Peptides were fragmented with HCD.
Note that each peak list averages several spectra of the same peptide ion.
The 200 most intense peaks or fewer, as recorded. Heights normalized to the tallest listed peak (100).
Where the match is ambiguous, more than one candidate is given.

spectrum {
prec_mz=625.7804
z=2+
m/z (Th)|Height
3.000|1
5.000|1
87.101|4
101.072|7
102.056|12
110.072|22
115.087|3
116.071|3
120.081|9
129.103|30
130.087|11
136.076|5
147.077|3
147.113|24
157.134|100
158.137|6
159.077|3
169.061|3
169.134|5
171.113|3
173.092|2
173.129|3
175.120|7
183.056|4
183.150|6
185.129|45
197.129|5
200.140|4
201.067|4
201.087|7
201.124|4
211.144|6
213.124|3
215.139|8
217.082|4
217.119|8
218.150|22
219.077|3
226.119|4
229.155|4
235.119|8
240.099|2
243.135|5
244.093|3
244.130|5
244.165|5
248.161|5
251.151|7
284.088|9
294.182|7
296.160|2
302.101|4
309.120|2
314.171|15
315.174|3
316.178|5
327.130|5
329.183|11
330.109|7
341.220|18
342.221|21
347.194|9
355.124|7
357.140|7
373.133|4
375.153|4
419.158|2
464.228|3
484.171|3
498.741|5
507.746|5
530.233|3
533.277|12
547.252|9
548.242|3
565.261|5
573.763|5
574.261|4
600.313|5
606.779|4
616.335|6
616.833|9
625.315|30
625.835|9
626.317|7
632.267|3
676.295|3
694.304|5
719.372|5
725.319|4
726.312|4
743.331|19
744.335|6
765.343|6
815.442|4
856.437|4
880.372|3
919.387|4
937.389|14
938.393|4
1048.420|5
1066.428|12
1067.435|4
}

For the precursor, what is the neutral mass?
In daltons, 1249.546, from (m/z − 1.00728) × 2.

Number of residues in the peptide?
Residues: 11.

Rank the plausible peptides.
ALEGDAE[Dioxidation]WEAK
Chance of being right: 0.99

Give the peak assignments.
102.06: imm E
129.10: y1-H2O
130.09: y1-NH3
147.11: y1
157.13: a2
158.14: a2+i
173.09: int EA-CO
185.13: b2
200.14: y2-H2O
201.09: int EA
201.12: y2-NH3
215.14: int LE-CO
218.15: y2
243.14: int LE
244.09: int GDA
284.09: int EGD-H2O
296.16: b3-H2O
302.10: int EGD
314.17: b3
315.17: b3+i
329.18: y3-H2O
347.19: y3
373.13: int EGDA
419.16: int AE[Dioxidation]W
533.28: y4
676.30: y5-H2O
694.30: y5
765.34: y6
880.37: y7
919.39: y8-H2O
937.39: y8
938.39: y8+i
1048.42: y9-H2O
1066.43: y9
1067.44: y9+i

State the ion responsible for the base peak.
The ion observed at m/z 157.134 is a2. It represents the first 2 residues (AL), charge 1+, minus CO.

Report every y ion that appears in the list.
y1, y2, y3, y4, y5, y6, y7, y8 and y9.

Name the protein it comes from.
Elongation factor Tu 2 (tufB, P0CE48), residues 178 to 188; it is shared, with other genes numbering 1.